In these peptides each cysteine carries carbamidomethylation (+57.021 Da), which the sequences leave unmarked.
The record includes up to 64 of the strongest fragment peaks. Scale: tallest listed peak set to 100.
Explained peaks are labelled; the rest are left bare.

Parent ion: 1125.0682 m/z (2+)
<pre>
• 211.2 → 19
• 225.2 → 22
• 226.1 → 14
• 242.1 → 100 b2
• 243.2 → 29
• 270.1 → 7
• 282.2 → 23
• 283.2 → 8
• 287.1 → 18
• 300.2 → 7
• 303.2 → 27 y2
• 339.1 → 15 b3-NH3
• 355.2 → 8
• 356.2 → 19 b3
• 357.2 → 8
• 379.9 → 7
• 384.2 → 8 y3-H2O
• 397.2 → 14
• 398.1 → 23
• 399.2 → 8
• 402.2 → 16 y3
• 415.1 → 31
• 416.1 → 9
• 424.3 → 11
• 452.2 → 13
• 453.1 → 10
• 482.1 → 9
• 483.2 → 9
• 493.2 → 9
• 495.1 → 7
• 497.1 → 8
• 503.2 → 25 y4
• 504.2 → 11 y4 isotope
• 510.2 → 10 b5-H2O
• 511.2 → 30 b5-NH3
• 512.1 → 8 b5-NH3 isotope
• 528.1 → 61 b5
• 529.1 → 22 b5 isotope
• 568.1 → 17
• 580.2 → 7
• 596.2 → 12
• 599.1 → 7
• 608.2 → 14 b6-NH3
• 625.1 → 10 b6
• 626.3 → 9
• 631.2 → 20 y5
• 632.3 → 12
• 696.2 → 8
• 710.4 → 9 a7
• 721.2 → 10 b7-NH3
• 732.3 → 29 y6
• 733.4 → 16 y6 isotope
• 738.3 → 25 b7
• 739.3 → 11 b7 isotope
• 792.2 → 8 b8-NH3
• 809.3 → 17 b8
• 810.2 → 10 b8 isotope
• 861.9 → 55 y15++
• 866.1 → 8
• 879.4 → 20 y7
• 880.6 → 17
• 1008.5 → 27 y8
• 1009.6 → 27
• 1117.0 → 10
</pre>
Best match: IQNGDPIAGLFDEFTQTVQR
Reliability: secure, 99%
Theoretical neutral mass: 2248.1124 Da; Precursor mass error: +4.2 ppm; Matched intensity: 58%; Bonds covered: 13 of 19; Taxon: Bacillus subtilis; Measured neutral mass: 2248.122 Da; Order not fixed by the main ion series: I1-Q2, G4-D5, G9-D12, Q19-R20

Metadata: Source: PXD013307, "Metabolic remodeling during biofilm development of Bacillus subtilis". Sample: Bacillus subtilis subsp. subtilis NCIB 3610 = ATCC 6051 = DSM 10. Sample details: strain: NCIB 3610; material: pellicle biofilm cells; time: 32 h. Peptides were generated by digestion with trypsin. The experiment used HCD for fragmentation. Fragments were measured at unit resolution, so match them within 0.5 m/z.